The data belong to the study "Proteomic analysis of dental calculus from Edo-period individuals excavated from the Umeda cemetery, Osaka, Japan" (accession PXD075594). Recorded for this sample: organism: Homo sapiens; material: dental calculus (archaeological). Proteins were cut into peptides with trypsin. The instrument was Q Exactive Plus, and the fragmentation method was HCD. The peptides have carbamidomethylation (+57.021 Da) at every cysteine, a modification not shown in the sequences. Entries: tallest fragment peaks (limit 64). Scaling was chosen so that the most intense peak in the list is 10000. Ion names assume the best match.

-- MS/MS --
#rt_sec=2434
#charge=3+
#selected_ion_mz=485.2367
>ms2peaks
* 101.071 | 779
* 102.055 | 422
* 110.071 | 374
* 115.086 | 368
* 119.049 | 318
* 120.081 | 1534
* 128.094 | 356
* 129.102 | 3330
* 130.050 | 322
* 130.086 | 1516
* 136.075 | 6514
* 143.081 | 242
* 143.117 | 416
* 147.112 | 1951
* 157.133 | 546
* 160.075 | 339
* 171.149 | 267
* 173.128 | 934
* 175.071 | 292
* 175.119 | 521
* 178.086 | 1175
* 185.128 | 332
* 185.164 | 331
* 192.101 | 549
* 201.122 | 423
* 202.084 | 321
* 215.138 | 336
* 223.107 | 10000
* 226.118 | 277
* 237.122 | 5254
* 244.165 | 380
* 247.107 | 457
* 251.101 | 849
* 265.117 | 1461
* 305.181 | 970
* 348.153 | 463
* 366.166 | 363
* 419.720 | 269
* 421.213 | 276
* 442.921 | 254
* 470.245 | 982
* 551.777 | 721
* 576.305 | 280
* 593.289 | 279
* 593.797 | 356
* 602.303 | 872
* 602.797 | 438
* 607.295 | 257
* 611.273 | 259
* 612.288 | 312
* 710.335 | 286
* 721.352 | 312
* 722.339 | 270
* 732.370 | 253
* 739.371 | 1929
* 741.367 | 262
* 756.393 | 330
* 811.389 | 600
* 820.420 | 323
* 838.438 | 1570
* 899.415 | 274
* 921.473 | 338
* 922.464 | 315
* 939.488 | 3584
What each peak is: y1 (147.11), y3 (305.18), y5 (576.31), y6 (739.37), y7 (838.44), y7²⁺ (419.72), y8 (939.49), y8²⁺ (470.25), y9²⁺ (551.78), y10²⁺ (602.30), b2 (251.10), y1-H2O (129.10), y1-NH3 (130.09), y6-H2O (721.35), y6-NH3 (722.34), y7-H2O (820.42), y8-H2O (921.47), y8-NH3 (922.46), y10-H2O²⁺ (593.29), a2 (223.11), internal TV-CO (173.13), internal TV (201.12), internal YT-CO (237.12), internal YT-H2O (247.11), internal YT (265.12), internal TYT-H2O (348.15), internal TYT (366.17), Y immonium (136.08)
Assignment: SYTYTVYRDGTK
Estimated probability: 0.99
Mods: none | Error: -0.2 ppm | Explained intensity: 76% | Backbone bonds with an ion: 8 of 11 | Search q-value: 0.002 | Measured neutral mass: 1452.688 Da | Order not shown by the fragments: S1-Y2, R8-D9, G10-T11